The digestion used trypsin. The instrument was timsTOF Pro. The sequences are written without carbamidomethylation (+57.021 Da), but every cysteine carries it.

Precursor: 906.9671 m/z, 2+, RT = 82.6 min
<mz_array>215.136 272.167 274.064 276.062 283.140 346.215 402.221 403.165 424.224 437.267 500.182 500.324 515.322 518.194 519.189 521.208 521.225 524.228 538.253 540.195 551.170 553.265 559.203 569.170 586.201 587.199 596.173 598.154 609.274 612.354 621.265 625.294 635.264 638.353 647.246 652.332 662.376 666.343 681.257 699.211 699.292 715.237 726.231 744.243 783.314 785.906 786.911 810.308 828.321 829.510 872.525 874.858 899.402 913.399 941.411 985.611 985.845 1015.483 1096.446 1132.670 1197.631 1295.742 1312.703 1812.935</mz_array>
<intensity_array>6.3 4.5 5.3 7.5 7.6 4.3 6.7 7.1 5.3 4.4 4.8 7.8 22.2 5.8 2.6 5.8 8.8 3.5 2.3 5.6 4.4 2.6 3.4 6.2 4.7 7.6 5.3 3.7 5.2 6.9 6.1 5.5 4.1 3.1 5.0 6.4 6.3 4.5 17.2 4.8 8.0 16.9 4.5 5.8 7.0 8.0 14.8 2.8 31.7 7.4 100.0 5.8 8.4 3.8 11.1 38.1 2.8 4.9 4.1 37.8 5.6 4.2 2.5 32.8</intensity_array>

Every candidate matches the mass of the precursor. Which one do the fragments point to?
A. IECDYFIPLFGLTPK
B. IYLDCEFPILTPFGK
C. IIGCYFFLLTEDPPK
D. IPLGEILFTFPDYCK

A fits best.

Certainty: confident
Peak labels: 403.165: b3 | 424.224: internal YFI | 500.182: b4-H2O | 515.322: y5 | 518.194: b4 | 586.201: internal CDYF | 681.257: b5 | 785.906: y13^2+ | 810.308: b6-H2O | 828.321: b6 | 872.525: y8 | 941.411: b7 | 985.611: y9 | 1132.670: y10 | 1295.742: y11 | 1812.935: prec